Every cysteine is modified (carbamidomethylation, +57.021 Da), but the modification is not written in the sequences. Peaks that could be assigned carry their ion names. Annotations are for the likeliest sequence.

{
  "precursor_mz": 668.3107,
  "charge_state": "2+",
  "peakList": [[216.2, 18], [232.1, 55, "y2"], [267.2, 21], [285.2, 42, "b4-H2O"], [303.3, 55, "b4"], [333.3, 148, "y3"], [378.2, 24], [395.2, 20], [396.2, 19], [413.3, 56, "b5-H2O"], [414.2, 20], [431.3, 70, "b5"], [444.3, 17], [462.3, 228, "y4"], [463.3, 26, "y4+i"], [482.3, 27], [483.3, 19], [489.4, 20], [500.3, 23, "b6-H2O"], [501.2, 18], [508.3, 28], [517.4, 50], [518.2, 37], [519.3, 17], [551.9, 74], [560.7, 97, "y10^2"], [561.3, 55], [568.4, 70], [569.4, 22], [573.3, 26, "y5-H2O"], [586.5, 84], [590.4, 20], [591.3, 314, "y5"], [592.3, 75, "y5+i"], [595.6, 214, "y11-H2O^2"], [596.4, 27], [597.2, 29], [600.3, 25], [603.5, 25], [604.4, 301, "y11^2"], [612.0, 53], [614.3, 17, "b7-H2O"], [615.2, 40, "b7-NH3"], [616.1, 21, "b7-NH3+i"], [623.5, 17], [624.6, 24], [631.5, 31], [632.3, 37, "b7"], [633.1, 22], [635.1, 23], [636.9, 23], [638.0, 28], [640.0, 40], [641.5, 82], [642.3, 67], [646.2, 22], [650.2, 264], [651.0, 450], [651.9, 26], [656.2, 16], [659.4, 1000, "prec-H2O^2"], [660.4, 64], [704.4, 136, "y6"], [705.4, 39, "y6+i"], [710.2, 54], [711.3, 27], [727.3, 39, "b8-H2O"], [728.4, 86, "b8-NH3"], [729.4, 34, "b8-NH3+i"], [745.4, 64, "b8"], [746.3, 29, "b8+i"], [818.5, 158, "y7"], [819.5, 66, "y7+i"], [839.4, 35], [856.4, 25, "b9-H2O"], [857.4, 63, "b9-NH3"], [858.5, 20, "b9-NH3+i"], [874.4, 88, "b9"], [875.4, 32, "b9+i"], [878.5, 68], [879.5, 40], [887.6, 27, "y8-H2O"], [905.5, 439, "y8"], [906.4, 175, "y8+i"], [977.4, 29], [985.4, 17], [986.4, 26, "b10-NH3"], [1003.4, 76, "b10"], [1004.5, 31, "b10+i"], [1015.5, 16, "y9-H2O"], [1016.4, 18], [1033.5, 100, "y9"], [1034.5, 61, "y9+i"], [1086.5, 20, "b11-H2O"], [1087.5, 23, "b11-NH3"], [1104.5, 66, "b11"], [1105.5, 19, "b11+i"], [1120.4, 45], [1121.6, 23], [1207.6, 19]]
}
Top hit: GASSQSNLEETGR (confidence 0.99)
Modified residues: none
Elemental formula: C51H86N18O24
Error: +0.5 ppm
Share of listed intensity explained: 67%
Neutral mass: 1334.607 Da

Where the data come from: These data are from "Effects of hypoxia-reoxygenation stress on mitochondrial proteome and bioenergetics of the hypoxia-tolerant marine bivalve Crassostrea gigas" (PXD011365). Organism(s): Magallana gigas. The sample: material: gill mitochondria; extract: phosphoprotein-enriched mitochondrial proteins. The protein sample was treated with trypsin for digestion. Fragments were measured at unit resolution, so match them within 0.5 m/z.